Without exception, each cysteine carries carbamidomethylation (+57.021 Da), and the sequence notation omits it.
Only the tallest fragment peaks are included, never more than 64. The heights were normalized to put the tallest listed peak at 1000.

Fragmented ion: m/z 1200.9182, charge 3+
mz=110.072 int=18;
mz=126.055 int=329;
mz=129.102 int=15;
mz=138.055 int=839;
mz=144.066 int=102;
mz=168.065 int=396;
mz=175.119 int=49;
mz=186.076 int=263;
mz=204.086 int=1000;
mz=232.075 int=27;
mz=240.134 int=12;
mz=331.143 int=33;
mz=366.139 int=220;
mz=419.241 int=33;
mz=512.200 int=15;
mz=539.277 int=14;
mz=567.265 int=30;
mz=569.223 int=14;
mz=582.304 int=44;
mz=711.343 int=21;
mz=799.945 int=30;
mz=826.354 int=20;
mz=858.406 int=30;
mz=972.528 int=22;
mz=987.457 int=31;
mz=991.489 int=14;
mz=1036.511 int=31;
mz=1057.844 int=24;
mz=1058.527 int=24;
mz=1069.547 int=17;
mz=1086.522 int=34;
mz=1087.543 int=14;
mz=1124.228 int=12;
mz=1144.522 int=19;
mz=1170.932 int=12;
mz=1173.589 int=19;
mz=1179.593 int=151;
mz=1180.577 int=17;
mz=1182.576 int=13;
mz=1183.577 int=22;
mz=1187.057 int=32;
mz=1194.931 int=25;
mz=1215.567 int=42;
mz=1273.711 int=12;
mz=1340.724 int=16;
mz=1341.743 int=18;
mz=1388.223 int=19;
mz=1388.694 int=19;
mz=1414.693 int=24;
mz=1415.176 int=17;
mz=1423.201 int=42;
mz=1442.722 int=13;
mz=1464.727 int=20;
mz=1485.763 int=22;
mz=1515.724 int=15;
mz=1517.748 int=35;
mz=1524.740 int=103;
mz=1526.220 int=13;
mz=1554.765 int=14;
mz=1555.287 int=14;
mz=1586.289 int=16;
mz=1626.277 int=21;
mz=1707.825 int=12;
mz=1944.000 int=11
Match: ACVVHGSDLKDM[+15.9949]TSEQLDEILRDHTEIVFAR
Probability: 0.90
Modifications: oxidation on M12 | Chemical formula: C152H246N44O53S2 | Error: -0.6 ppm | Explained intensity: 12% | Backbone bonds with an ion: 10 of 30 | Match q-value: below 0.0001 | Species: Mus musculus | Precursor neutral mass: 3599.733 Da | Order not shown by the fragments: A1-C2, G6-D8, L9-D11, M12-D18, E19-R22, H24-A30
Peak identities: 1179.593 precursor-CH4SO 3+ | 175.119 y_1 | 1517.748 y_26 2+ | 331.143 b_3 | 799.945 y_13 2+ | 567.265 b_5 | 232.075 b_2 | 1194.931 precursor-H2O 3+ | 972.528 y_8 | 826.354 b_8 | 1388.223 y_23 2+ | 110.072 immonium H | 1069.547 y_9-H2O | 1586.289 y_27 2+ | 539.277 a_5 | 1087.543 y_9 | 1182.576 b_11

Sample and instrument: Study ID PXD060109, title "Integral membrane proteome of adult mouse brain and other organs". Sample species: Mus musculus. Experimental condition: genotype: wild type; material: forebrain; extract: integral membrane fraction (carbonate-extracted); time: adult. The peptides result from digestion with trypsin.